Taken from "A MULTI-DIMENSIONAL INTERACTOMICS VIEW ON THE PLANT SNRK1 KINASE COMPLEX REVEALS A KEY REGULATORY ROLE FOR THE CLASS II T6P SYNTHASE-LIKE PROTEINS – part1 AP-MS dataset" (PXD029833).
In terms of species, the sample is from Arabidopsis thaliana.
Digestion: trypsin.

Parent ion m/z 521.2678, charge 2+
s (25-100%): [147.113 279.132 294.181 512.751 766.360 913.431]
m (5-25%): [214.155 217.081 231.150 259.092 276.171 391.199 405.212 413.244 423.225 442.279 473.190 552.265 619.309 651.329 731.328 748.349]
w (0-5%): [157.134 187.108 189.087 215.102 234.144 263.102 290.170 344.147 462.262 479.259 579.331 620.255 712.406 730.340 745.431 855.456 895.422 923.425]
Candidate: KFDVEEFK
How sure: 99%
Modifications: none | Elemental formula: C49H72N10O15 | Calculated mass: 1040.5179 Da | Bonds covered: 7 of 7 | Order taken from the database: none
Fragment ions: 147.113 y1; 187.108 int. DV-CO; 215.102 int. DV; 259.092 int. EE; 263.102 int. FD; 276.171 b2; 294.181 y2; 344.147 int. DVE; 391.199 b3; 405.212 y3-H2O; 423.225 y3; 473.190 int. DVEE; 512.751 parent-NH3(2+); 552.265 y4; 619.309 b5; 651.329 y5; 730.340 b6-H2O; 731.328 b6-NH3; 748.349 b6; 766.360 y6; 895.422 b7; 913.431 y7